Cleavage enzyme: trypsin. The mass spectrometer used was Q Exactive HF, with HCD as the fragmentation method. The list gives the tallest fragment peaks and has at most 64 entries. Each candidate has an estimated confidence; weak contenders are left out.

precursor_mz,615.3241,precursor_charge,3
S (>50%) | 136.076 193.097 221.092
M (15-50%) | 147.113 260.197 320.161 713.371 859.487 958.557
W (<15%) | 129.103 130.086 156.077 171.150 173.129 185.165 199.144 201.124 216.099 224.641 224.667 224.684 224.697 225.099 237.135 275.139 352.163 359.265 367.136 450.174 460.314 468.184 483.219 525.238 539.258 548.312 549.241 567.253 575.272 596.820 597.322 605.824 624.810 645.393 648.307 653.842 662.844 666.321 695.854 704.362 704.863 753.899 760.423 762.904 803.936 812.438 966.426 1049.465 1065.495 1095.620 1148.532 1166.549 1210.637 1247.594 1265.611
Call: GYVVTNN(deam)HVVDNATVIK
ID confidence: 98%
Modified residues: deamidation on N7 | Calculated mass: 1842.9476 Da | Matched intensity: 84% | Measured neutral mass: 1842.950 Da | Order taken from the database: G1-Y2, N12-A13
Peak identities: 129.103: y1-H2O; 130.086: y1-NH3; 136.076: immonium Y; 147.113: y1; 171.150: VV-CO internal; 173.129: VT-CO internal; 193.097: a2; 199.144: VV internal; 201.124: VT internal; 216.099: TN internal; 221.092: b2; 237.135: HV internal; 260.197: y2; 320.161: b3; 352.163: N(deam)HV internal; 359.265: y3; 367.136: NN(deam)H internal; 460.314: y4; 468.184: TNN(deam)H internal; 548.312: y10++; 596.820: y11-H2O++; 597.322: y11-H2O++ M+1; 605.824: y11++; 645.393: y6; 648.307: b12-H2O++; 653.842: y12-H2O++; 662.844: y12++; 704.362: y13-H2O++; 704.863: y13-NH3++; 713.371: y13++; 753.899: y14-H2O++; 760.423: y7; 762.904: y14++; 812.438: y15++; 859.487: y8; 958.557: y9; 1095.620: y10; 1210.637: y11